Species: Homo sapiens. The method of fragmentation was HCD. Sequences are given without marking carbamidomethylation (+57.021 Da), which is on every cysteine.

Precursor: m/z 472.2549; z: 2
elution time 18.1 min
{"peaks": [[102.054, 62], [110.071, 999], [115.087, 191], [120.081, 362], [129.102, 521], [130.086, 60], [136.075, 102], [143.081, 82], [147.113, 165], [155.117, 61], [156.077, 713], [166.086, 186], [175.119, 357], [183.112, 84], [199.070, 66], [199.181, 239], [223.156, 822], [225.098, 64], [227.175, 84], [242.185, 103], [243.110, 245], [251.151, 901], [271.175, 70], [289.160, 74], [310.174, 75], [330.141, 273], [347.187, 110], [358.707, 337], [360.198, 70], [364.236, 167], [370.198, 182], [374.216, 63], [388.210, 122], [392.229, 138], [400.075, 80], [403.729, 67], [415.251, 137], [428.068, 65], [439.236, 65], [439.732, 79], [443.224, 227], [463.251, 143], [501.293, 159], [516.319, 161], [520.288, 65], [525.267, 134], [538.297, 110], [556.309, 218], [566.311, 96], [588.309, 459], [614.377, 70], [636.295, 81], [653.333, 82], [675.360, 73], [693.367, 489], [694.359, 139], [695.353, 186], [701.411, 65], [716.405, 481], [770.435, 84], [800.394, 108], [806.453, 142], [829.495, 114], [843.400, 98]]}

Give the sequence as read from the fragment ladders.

Neutral precursor mass: 942.495 Da, from m/z 472.2549 at charge 2+.

y series | from C-terminus | start H2O + H+ (19.018):
y1 156.077: +137.059 = H
y2 243.110: +87.033 = S
y3 330.141: +87.031 = S
y4 443.224: +113.083 = L/I
y5 556.309: +113.085 = L/I
y6 693.367: +137.058 = H
y7 806.453: +113.086 = L/I
Final y -> MH+: 137.05 = H

b ions read from the N-terminal end; the starting point is a proton (1.007):
b2 251.151: +250.144 = a gap that may be H + L/I (this step gives no order)
b3 388.210: +137.059 = H
b4 501.293: +113.083 = L/I
b5 614.377: +113.084 = L/I
b6 701.411: +87.034 = S
Step from the final b ion to the whole peptide (MH+ - H2O): 224.08 = a gap that may be H + S (this step gives no order)

The peptide matched here is HLHLISSH; its mass is calculated as 942.504 Da. Caveat: nothing in these steps tells L from I.

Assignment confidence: 0.90
Fragment assignments: 156.077 is y1, 243.110 is y2, 330.141 is y3, 443.224 is y4, 556.309 is y5, 693.367 is y6, 347.187 is y6^2+, 806.453 is y7, 403.729 is y7^2+, 251.151 is b2, 388.210 is b3, 501.293 is b4, 614.377 is b5, 701.411 is b6, 225.098 is y2-H2O, 538.297 is y5-H2O, 675.360 is y6-H2O, 370.198 is b3-H2O, 770.435 is b7-H2O, 223.156 is a2, 463.251 is precursor-H2O^2+, 199.181 is internal LI-CO, 227.175 is internal LI, 364.236 is internal LHL, 110.071 is imm(H)